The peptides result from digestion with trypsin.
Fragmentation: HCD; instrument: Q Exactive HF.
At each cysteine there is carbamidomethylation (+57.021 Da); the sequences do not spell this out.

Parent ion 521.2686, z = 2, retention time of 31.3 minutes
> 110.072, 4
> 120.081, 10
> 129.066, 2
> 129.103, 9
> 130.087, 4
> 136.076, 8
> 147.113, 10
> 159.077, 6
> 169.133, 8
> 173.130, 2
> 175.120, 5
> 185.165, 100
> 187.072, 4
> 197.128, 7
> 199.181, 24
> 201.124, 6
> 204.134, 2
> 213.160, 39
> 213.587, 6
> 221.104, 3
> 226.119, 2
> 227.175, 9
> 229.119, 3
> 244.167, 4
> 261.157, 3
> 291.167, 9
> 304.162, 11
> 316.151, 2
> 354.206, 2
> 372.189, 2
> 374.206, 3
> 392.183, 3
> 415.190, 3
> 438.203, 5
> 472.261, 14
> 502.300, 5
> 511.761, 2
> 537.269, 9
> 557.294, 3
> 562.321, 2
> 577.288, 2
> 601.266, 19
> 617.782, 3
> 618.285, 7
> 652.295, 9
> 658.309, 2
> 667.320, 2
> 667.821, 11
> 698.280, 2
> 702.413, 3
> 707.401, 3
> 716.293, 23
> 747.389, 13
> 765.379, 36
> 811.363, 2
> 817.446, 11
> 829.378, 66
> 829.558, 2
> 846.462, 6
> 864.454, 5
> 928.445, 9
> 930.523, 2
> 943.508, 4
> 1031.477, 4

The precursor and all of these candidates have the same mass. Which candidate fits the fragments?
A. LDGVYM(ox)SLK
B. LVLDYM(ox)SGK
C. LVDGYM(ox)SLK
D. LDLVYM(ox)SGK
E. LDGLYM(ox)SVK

LVLDYM(ox)SGK (B).

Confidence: 0.99
Marked peaks: {"129.103": "y1-H2O", "130.087": "y1-NH3", "136.076": "imm. Y", "147.113": "y1", "185.165": "a2", "201.124": "int LD-CO", "204.134": "y2", "213.160": "b2", "229.119": "int LD", "291.167": "y3", "374.206": "y4-CH4SO", "392.183": "int LDY", "415.190": "y7^2+", "438.203": "y4", "537.269": "y5-CH4SO", "601.266": "y5", "652.295": "y6-CH4SO", "698.280": "y6-H2O", "716.293": "y6", "765.379": "y7-CH4SO", "811.363": "y7-H2O", "829.378": "y7", "864.454": "y8-CH4SO", "928.445": "y8"}
Probable co-eluting peptide: VPVGLEDVSK, charge 2, m/z 521.79; its peaks: b2 197.128, y5 577.288, y7 747.389, y8 846.462, y9 943.508